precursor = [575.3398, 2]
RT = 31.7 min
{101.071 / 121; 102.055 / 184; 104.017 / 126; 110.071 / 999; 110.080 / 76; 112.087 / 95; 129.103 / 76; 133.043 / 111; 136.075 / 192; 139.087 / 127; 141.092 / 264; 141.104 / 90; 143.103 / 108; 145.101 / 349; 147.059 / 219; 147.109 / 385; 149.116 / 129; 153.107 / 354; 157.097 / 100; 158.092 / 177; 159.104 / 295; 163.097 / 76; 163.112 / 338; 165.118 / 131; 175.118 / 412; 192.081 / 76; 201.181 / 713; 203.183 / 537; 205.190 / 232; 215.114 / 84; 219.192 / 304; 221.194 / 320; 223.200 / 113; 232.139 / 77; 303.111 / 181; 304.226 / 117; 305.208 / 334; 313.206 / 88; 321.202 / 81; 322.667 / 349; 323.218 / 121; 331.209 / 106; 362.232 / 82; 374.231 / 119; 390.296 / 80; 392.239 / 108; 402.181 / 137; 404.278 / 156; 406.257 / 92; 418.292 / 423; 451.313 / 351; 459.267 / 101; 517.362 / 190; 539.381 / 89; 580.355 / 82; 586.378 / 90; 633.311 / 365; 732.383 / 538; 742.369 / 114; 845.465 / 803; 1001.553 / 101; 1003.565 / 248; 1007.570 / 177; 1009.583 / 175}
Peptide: (itraq8)-IVC(pam)QVGR
How sure: highly likely
Alternatives: n/a
Modifications: an iTRAQ 8-plex tag on the N-terminus and propionamide on C3 | Matched intensity: 20% | Bond coverage: 6 of 6 | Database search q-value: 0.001 | Neutral mass: 1148.665 Da | Residues the ladder does not order: none
Peak labels:
mz,ion
175.118,y1
232.139,y2
331.209,y3
459.267,y4
633.311,y5
732.383,y6
418.292,b1
517.362,b2
158.092,y1-NH3
215.114,y2-NH3
390.296,a1
101.071,Q immonium
112.087,R-NH3 immonium

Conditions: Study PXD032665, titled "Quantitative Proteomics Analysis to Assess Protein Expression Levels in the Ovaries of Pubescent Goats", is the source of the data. Sampled organism(s): Capra hircus. Experimental condition: strain: Anhui white goat; material: ovary; itraq mix: prepubertal and pubertal ovaries. Proteolysis was carried out with trypsin. The measurements were made on Q Exactive HF.